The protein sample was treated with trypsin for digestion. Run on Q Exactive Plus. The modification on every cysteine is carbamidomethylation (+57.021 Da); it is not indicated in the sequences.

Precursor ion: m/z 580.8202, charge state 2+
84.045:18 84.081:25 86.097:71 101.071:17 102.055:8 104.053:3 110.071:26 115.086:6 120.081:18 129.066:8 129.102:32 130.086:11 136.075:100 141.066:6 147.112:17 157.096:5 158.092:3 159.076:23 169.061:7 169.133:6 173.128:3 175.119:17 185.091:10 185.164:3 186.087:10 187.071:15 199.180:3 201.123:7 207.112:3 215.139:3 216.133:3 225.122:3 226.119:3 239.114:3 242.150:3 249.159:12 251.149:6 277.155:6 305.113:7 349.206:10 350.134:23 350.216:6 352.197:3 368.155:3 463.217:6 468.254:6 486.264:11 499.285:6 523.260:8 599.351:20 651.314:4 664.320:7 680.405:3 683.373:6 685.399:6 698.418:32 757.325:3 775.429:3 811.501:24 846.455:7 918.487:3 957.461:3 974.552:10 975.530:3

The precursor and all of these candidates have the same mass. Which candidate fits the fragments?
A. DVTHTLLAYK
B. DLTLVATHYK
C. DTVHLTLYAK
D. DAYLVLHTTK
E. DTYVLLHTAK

Answer: D (DAYLVLHTTK). Matched b and y ions per candidate: 1 for A, 1 for B, 1 for C, 9 for D and 1 for E.

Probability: 99%
Explained peaks: 147.112: y1, 349.206: y3, 486.264: y4, 599.351: y5, 698.418: y6, 811.501: y7, 187.071: b2, 350.134: b3, 463.217: b4, 129.102: y1-H2O, 130.086: y1-NH3, 468.254: y4-H2O, 680.405: y6-H2O, 169.061: b2-H2O, 159.076: a2, 239.114: internal-HT, 249.159: internal-YL-CO, 251.149: internal-LH, 277.155: internal-YL, 350.216: internal-VLH, 352.197: internal-LHT, 84.081: immonium K-NH3, 86.097: immonium L/I, 110.071: immonium H, 136.075: immonium Y